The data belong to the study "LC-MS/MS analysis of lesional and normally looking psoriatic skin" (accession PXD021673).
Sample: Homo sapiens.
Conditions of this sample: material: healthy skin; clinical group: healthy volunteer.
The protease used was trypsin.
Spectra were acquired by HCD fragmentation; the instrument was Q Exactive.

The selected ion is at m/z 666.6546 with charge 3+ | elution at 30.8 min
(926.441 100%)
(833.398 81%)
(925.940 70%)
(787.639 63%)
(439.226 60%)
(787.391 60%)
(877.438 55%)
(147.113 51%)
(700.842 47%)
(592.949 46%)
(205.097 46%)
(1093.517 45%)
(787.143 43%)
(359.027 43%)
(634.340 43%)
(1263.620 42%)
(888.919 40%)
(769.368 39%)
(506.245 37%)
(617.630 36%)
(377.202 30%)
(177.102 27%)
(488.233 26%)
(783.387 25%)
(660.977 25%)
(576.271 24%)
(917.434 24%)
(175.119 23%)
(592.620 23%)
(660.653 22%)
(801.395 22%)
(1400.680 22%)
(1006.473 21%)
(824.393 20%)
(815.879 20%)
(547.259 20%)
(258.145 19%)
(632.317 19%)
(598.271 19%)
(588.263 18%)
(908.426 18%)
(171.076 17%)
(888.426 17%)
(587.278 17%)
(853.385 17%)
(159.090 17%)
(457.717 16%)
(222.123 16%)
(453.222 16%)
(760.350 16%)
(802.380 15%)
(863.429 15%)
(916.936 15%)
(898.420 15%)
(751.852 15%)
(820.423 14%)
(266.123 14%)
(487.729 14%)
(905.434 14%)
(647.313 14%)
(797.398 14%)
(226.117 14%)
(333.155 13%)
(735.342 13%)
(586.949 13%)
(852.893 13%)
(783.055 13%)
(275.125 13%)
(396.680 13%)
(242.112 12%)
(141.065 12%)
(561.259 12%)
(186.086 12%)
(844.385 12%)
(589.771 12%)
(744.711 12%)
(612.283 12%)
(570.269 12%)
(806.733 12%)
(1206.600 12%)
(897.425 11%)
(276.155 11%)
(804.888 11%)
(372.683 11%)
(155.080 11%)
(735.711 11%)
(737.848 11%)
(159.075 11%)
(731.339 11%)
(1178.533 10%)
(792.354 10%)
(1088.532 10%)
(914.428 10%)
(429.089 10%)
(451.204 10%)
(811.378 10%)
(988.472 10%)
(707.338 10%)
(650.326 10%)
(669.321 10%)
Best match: FGQGAHHGLSEGWKETEK - confident, 99%
PTMs: none | Formula: C88H128N26O28 | Matched intensity: 62% | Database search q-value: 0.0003 | Protein match: Suprabasin (SBSN, Q6UWP8) | Protein positions: 206-223 | Species: Homo sapiens
Interpreted peaks:
y1 147.113
imm(W) 159.090
a2 177.102
GQ internal 186.086
b2 205.097
y2-H2O 258.145
GAH internal 266.123
HH internal 275.125
y2 276.155
b3 333.155
y3 377.202
b8 2+ 396.680
y7 2+ 439.226
b9 2+ 453.222
b10-H2O 2+ 487.729
y4-H2O 488.233
y4 506.245
y9 2+ 547.259
b11 2+ 561.259
b12 2+ 589.771
b6 598.271
y17 3+ 617.630
y11 2+ 632.317
y5 634.340
precursor-H2O 3+ 660.653
precursor-NH3 3+ 660.977
y12 2+ 700.842
b14-H2O 2+ 737.848
y13 2+ 769.368
b8 792.354
b15-H2O 2+ 802.380
y14 2+ 804.888
b15 2+ 811.378
y6 820.423
y15-H2O 2+ 824.393
y15 2+ 833.398
b16-H2O 2+ 852.893
b16-NH3 2+ 853.385
y7 877.438
y16-NH3 2+ 888.919
y16 2+ 897.425
b9 905.434
y17-H2O 2+ 916.936
y17-H2O 2+ iso1 917.434
y17 2+ 925.940
y17 2+ iso1 926.441
y8-H2O 988.472
y8 1006.473
y9 1093.517
b12 1178.533
y10 1206.600
y11 1263.620
y12 1400.680